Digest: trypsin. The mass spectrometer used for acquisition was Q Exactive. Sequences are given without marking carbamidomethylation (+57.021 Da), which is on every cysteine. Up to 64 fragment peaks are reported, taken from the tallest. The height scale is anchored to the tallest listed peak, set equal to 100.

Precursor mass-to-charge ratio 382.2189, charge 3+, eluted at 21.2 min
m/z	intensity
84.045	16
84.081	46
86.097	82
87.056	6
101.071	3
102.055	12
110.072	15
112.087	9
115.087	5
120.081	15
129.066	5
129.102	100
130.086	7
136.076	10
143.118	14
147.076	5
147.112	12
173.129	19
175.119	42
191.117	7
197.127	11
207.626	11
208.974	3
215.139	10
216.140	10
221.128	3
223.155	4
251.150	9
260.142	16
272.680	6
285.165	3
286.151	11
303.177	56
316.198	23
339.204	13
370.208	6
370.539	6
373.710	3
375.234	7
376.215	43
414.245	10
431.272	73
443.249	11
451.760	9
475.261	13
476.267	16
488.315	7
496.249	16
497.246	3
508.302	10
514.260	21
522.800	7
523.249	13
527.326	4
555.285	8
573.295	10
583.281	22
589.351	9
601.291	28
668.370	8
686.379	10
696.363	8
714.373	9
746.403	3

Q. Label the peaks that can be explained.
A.
- y1, 175.119
- y2, 303.177
- y3, 431.272
- y3++, 216.140
- y4++, 272.680
- y5++, 316.198
- y6++, 373.710
- y7++, 451.760
- y8++, 508.302
- y8+++, 339.204
- b4, 514.260
- b5, 601.291
- b6, 714.373
- y2-H2O, 285.165
- y2-NH3, 286.151
- y3-NH3, 414.245
- y3-NH3++, 207.626
- y4-NH3, 527.326
- y7-NH3++, 443.249
- b3-H2O++, 191.117
- b4-H2O, 496.249
- b5-H2O, 583.281
- b6-H2O, 696.363
- a1, 102.055
- a2, 215.139
- a5, 573.295
- a6, 686.379
- p-H2O+++, 376.215
- imm E-H2O, 84.045
- imm K-NH3, 84.081
- imm L/I, 86.097
- imm Q, 101.071
- imm R-NH3, 112.087

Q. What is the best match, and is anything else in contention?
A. EIRDSLKQR
Chance of being right: 99%